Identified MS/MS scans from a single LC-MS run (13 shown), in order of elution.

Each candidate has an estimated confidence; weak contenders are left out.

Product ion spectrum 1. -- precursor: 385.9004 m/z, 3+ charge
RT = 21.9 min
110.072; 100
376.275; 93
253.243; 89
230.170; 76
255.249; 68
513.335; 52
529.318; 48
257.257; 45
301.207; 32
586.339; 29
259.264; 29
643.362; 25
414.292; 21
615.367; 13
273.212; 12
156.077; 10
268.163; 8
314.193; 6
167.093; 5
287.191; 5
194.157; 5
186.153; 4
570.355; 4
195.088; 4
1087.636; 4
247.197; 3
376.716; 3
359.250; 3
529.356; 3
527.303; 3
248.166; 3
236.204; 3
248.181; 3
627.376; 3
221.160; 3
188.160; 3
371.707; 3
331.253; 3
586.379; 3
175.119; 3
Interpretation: [TMT6plex]-ALDGGHK[TMT6plex] - 0.99
Error: -1.7 ppm
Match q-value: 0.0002
Stretches of unproven order: none
Interpreted peaks: H immonium 110.072, int. GH-CO 167.093, int. GH 195.088, whole tag 230.170, a1 273.212, b1 301.207, y4++ 314.193, y1-NH3 359.250, y5++ 371.707, y1 376.275, b2 414.292, y2 513.335, b3 529.318, y3 570.355, b4 586.339, a5 615.367, y4 627.376, b5 643.362

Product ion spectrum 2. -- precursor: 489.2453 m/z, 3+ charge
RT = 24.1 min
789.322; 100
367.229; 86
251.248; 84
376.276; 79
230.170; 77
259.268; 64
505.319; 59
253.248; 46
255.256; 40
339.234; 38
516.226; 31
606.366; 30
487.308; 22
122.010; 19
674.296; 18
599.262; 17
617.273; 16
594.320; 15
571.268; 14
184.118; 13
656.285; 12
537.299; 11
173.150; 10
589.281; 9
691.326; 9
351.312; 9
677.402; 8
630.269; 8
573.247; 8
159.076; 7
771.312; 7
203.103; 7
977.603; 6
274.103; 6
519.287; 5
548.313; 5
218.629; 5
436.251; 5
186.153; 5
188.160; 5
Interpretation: [+229.1629]-HC[+45.9877]TGDATEK[+229.1629] - 0.90
Interpreted peaks: int. TG 159.076, b1++ 184.118, whole tag 230.170, int. TGD 274.103, a1 339.234, b1 367.229, y1 376.276, y2-H2O 487.308, y2 505.319, b2 516.226, a3 589.281, b3-H2O 599.262, y3 606.366, b3 617.273, b4-H2O 656.285, b4 674.296, y4 677.402, b5-H2O 771.312, b5 789.322

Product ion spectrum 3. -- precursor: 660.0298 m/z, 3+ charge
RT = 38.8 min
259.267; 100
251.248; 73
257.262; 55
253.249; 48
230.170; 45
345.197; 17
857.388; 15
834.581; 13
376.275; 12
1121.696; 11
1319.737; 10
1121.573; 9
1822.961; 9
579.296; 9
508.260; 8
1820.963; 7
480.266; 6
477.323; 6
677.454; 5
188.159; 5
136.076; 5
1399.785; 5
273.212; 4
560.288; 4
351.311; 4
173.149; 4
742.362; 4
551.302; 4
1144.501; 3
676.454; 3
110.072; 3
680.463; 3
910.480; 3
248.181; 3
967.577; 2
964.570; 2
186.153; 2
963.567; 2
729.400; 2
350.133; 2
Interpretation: [TMT6plex]-DYAYDATDK[TMT6plex]TK[TMT6plex] - 0.99
Error: +0.6 ppm
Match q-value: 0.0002
Stretches of unproven order: A6-D8
Interpreted peaks: Y immonium 136.076, whole tag 230.170, b1 345.197, int. AYD 350.133, y1 376.275, y2 477.323, a2 480.266, b2 508.260, a3 551.302, b3 579.296, b4 742.362, y3 834.581, b5 857.388, y6 1121.696, b8 1144.501, y8 1399.785

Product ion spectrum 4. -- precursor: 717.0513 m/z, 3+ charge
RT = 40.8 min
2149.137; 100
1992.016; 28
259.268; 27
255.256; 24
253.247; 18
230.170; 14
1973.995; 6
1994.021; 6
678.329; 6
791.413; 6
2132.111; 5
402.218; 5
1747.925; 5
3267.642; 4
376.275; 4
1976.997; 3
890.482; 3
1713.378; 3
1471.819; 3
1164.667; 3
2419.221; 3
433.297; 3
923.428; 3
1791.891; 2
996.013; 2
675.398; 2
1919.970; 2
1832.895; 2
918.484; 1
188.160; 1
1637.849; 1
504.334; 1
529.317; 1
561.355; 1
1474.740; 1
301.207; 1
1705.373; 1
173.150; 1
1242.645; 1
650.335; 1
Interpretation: [TMT6plex]-GDFELVGQRNENQGK[TMT6plex] - 0.90
Error: -0.4 ppm
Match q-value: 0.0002
Stretches of unproven order: G1-D2, F3-E4, G7-R9, N10-E11
Interpreted peaks: whole tag 230.170, y1 376.275, b2 402.218, y2 433.297, y3 561.355, a4 650.335, y4 675.398, b4 678.329, b5 791.413, b6 890.482, y6 918.484, y9-NH3 1242.645, y11 1471.819, b11 1474.740, y13 1747.925, precursor 2149.137

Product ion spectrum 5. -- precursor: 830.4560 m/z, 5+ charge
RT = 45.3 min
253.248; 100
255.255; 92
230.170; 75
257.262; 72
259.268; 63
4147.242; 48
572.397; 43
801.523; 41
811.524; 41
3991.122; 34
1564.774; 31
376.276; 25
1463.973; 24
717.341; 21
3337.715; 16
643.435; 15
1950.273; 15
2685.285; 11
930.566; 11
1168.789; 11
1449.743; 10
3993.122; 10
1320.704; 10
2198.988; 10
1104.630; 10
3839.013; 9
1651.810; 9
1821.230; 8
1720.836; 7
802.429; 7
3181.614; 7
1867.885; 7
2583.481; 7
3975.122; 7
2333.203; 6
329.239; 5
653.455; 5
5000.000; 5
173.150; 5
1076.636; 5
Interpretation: [TMT6plex]-VK[TMT6plex]DESSSEEDSSESEDEK[TMT6plex]PVVK[TMT6plex]PAAPVK[TMT6plex] - 0.99
Error: +0.9 ppm
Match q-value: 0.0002
Stretches of unproven order: K2-D3, S7-E8, S12-E13, S14-D16, P19-V21, P23-A24, P26-V27
Interpreted peaks: whole tag 230.170, b1 329.239, y1 376.276, y3 572.397, y4 643.435, int. K[TMT6plex]PVV 653.455, b3 801.523, y6 811.524, b4 930.566, a6 1076.636, b6 1104.630, y7 1168.789, b8 1320.704, b9 1449.743, y10 1463.973, b10 1564.774, b11 1651.810, b12-H2O 1720.836, y11 1821.230, b13 1867.885, y12 1950.273, b16 2198.988, b18 2685.285, b22 3337.715

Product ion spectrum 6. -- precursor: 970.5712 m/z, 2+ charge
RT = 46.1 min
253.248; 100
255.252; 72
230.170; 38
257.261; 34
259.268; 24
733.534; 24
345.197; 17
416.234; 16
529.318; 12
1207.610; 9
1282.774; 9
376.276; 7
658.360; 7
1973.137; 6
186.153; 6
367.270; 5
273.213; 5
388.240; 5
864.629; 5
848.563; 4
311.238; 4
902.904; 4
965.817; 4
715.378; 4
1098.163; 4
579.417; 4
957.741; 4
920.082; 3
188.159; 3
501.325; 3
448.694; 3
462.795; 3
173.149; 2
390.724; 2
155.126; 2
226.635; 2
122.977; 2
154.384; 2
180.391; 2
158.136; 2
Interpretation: [TMT6plex]-DAIEGTYIDK[TMT6plex]K[TMT6plex] - 0.99
Error: +2.3 ppm
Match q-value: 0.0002
Stretches of unproven order: T6-I8
Interpreted peaks: whole tag 230.170, b1 345.197, y1 376.276, a2 388.240, b2 416.234, a3 501.325, b3 529.318, b4 658.360, b5 715.378, y2 733.534, y3 848.563, b9 1207.610, y7 1282.774

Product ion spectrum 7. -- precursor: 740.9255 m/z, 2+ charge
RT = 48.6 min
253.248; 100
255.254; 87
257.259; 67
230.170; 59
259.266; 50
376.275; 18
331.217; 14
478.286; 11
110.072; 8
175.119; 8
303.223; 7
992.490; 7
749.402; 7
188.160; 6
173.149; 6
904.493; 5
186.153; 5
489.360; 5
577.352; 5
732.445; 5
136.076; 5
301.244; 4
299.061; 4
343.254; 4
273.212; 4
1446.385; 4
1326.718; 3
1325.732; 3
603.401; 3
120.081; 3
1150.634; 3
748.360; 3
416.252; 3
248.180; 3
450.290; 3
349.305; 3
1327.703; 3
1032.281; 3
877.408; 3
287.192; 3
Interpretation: [TMT6plex]-TFVGDENLK[TMT6plex] - 0.99
Error: +1.7 ppm
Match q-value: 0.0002
Stretches of unproven order: G4-D5
Interpreted peaks: F immonium 120.081, whole tag 230.170, a1 303.223, b1 331.217, y1 376.275, a2 450.290, b2 478.286, y2 489.360, b3 577.352, y3 603.401, y4 732.445, b5 749.402, y6 904.493, b7 992.490, y8 1150.634

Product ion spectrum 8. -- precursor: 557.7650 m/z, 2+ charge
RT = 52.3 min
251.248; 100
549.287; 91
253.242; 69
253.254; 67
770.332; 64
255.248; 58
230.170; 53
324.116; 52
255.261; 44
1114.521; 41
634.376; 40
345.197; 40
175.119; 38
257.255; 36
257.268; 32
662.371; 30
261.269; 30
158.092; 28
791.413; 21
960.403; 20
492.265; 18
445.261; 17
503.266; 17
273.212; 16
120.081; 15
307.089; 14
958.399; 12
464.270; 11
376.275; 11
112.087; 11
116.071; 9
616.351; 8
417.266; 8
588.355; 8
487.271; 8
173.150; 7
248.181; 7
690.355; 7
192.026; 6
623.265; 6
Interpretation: [+229.1629]-DFGIEC[+45.9877]R - 0.90
Interpreted peaks: R-NH3 immonium 112.087, F immonium 120.081, y1-NH3 158.092, y1 175.119, whole tag 230.170, y2-NH3 307.089, y2 324.116, b1 345.197, a2 464.270, b2 492.265, b3 549.287, y5 623.265, a4 634.376, b4 662.371, y6 770.332, b5 791.413, precursor 1114.521

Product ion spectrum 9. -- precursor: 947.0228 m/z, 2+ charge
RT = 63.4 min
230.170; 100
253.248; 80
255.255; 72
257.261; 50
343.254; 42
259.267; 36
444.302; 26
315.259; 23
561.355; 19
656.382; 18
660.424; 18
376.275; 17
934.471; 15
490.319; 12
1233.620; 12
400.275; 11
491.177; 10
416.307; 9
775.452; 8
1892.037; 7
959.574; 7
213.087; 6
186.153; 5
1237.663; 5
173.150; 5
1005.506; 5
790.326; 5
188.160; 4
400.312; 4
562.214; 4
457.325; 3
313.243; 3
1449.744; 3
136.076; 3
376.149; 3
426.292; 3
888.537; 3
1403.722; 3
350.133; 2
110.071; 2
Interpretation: [TMT6plex]-LTPDYDALDVANK[TMT6plex] - 0.99
Error: +0.7 ppm
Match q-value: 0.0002
Stretches of unproven order: P3-D4, Y5-D6
Interpreted peaks: Y immonium 136.076, whole tag 230.170, a1 315.259, b1 343.254, int. YDA 350.133, int. PDY 376.149, y1 376.275, a2 416.307, b2-H2O 426.292, b2 444.302, y2 490.319, int. PDYD 491.177, y3 561.355, int. PDYDA 562.214, b4 656.382, y4 660.424, y5 775.452, y6 888.537, b6 934.471, y7 959.574, b7 1005.506, b9 1233.620, y9 1237.663, b11 1403.722, y11 1449.744

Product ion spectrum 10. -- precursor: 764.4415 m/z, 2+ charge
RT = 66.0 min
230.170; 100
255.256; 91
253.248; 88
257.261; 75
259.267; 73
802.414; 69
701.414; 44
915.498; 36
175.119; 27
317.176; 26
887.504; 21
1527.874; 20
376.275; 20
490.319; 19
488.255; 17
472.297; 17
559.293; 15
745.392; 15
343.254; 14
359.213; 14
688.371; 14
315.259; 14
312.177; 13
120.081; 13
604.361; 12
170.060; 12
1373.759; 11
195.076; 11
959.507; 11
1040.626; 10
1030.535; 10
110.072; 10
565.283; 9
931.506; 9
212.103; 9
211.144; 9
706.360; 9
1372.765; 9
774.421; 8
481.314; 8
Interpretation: [TMT6plex]-EEAFGPVAPLLR - 0.90
Error: +1.6 ppm
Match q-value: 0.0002
Stretches of unproven order: G5-V7, P9-L11
Interpreted peaks: F immonium 120.081, y1 175.119, whole tag 230.170, b1 359.213, y4-NH3 481.314, b2 488.255, b3 559.293, b4 706.360, a7 931.506, b7 959.507, b8 1030.535, y10 1040.626, precursor 1527.874

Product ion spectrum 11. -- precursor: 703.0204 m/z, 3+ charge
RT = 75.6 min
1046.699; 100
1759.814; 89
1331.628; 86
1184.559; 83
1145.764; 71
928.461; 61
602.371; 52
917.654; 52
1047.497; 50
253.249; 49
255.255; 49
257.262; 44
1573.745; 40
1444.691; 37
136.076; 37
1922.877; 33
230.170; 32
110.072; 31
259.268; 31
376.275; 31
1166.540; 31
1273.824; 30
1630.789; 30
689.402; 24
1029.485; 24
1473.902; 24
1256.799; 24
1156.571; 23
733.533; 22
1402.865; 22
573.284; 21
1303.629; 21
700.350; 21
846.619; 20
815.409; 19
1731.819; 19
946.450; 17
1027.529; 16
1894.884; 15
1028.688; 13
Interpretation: [+229.1629]-GYSYLDVC[+45.9877]EISPEK[+229.1629] - 0.90
Interpreted peaks: Y immonium 136.076, whole tag 230.170, y1 376.275, y3 602.371, y4 689.402, b4 700.350, b6 928.461, b7 1027.529
Another precursor seems to contribute: [TMT6plex]-NNDLEMTHFIEGEYLAEQVEAIK[TMT6plex]K[TMT6plex] [z=5] - b3 573.284, y2 733.533, b5 815.409, y3 846.619, y4 917.654, b6 946.450, y5 1046.699, b7 1047.497, y6 1145.764, b8 1184.559, y7 1273.824, b9 1331.628, y8 1402.865, y9 1473.902, b11 1573.745, b13 1759.814, b14 1922.877

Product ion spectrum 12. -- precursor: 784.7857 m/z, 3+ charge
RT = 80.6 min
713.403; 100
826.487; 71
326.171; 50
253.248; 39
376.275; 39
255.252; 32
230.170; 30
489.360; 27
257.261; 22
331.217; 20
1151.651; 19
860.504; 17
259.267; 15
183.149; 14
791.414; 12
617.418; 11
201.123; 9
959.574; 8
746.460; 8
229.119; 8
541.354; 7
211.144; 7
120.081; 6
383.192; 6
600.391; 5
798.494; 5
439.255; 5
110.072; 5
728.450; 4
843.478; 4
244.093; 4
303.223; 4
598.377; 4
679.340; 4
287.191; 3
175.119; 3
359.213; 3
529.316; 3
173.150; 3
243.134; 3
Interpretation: [TMT6plex]-TPIGDLPIDLEVNEQLK[TMT6plex] - 0.99
Error: -0.0 ppm
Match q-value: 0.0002
Stretches of unproven order: P2-I3, P7-D9, L10-E11
Interpreted peaks: int. PI-CO 183.149, int. DL-CO 201.123, int. PI 211.144, int. DL 229.119, whole tag 230.170, int. LE 243.134, int. NE 244.093, a1 303.223, int. DLP 326.171, b1 331.217, y1 376.275, int. PIGD 383.192, int. DLPI 439.255, y2 489.360, b3 541.354, b4 598.377, y3-NH3 600.391, y3 617.418, b5 713.403, y4-H2O 728.450, y4 746.460, a6 798.494, b6 826.487, y5-NH3 843.478, y5 860.504, y6 959.574, b9 1151.651

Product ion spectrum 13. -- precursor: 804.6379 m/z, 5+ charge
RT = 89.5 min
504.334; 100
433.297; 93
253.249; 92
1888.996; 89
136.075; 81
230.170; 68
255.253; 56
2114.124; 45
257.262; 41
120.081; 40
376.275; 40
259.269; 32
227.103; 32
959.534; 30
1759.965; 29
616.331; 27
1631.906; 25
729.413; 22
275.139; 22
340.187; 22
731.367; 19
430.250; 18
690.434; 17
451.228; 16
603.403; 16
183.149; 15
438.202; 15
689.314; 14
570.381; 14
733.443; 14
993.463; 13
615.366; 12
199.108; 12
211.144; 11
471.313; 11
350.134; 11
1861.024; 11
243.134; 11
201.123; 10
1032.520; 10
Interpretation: [TMT6plex]-EAWLTDSIEK[TMT6plex]QEPQPLEAYDLVSDLSVAGK[TMT6plex] - 0.90
Error: +3.4 ppm
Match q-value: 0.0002
Stretches of unproven order: E1-A2, T5-S7, I8-K10, P13-Q14, P15-L25
Interpreted peaks: Y immonium 136.075, int. PL-CO 183.149, int. EP-CO 199.108, int. SI 201.123, int. PL 211.144, int. EP 227.103, whole tag 230.170, int. IE 243.134, int. PLE 340.187, int. AYD 350.134, y1 376.275, b2 430.250, y2 433.297, y3 504.334, y4 603.403, int. EK[TMT6plex]Q 615.366, b3 616.331, int. PLEAYD 689.314, y5 690.434, b4 729.413, b7 1032.520, b10 1631.906, b11 1759.965, b12 1888.996, b14 2114.124

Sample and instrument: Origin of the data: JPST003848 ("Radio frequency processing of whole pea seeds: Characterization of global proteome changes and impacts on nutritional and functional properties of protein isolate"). The sample material stems from Lathyrus oleraceus subsp. oleraceus. Sample details: material: seed protein isolate. Digestion enzyme: trypsin. The experiment used Q Exactive as its mass spectrometer.